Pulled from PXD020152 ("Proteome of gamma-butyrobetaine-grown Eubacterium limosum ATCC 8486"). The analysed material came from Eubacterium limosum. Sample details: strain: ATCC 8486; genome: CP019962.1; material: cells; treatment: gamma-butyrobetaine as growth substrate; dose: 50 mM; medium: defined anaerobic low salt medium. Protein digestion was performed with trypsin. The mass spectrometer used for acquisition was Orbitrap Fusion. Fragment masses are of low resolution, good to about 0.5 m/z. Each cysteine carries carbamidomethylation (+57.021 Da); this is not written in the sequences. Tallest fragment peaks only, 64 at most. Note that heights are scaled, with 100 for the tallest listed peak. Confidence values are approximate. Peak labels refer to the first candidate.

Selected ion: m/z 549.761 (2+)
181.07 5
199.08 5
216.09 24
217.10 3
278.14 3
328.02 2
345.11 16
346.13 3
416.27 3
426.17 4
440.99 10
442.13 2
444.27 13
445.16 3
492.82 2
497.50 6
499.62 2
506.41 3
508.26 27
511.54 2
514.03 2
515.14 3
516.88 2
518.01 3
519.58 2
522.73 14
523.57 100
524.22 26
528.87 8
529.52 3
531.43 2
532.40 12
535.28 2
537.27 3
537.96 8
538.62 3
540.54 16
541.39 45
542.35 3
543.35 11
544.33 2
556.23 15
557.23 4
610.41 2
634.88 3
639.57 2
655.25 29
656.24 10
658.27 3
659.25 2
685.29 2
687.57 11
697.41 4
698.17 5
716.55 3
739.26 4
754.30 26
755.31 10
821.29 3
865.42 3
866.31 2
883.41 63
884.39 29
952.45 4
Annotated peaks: y2 (278.14), y4 (556.23), y5 (655.25), y6 (754.30), y7 (883.41), b2 (216.09), b3 (345.11), b4 (444.27), b5 (543.35), b6 (658.27), b7 (821.29), b8 (952.45), y7-H2O (865.42), b2-NH3 (199.08), b4-H2O (426.17), precursor-H2O^2+ (540.54), b4 isotope (445.16), b5 isotope (544.33), y4 isotope (557.23), y5 isotope (656.24), y6 isotope (755.31), y7 isotope (884.39)
Ranked matches:
  SQEVVDYMK, 0.99
Mods: none
Molecular formula: C47H75N11O17S
Backbone bonds with an ion: 7 of 8
Precursor neutral mass: 1097.507 Da